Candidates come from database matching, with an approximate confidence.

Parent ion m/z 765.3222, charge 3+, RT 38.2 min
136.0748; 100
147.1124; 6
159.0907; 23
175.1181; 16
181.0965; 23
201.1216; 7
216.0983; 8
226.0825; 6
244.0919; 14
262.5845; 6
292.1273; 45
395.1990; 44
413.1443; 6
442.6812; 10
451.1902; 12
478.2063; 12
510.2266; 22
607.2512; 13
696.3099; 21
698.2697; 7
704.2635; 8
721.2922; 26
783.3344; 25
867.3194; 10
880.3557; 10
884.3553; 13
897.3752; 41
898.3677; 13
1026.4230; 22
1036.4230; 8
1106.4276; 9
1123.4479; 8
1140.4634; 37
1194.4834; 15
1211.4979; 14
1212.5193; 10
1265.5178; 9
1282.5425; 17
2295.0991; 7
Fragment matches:
175.1181,y1
395.1990,y3
510.2266,y4
696.3099,y5
783.3344,y6
897.3752,y7
1026.4230,y8
1140.4634,y9
1211.4979,y10
1282.5425,y11
292.1273,b2
478.2063,b3
607.2512,b4
721.2922,b5
884.3553,b6
880.3557,y7-NH3
1123.4479,y9-NH3
1194.4834,y10-NH3
1265.5178,y11-NH3
704.2635,b5-NH3
867.3194,b6-NH3
216.0983,internal EN-CO
226.0825,internal EN-H2O
244.0919,internal EN
136.0748,Imm-Y
159.0907,Imm-W
Plausible peptides:
1. YQWENYQAANENSWDGYR [99%]
Chemical formula: C102H132N28O34; Mass error: -0.6 ppm; Bond coverage: 15 of 17; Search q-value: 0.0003; Neutral mass: 2292.945 Da; Residues whose order the peaks leave open: Y1-Q2, G16-Y17

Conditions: Proteolysis: trypsin. Precursors were fragmented using HCD; instrument: Orbitrap Exploris 480.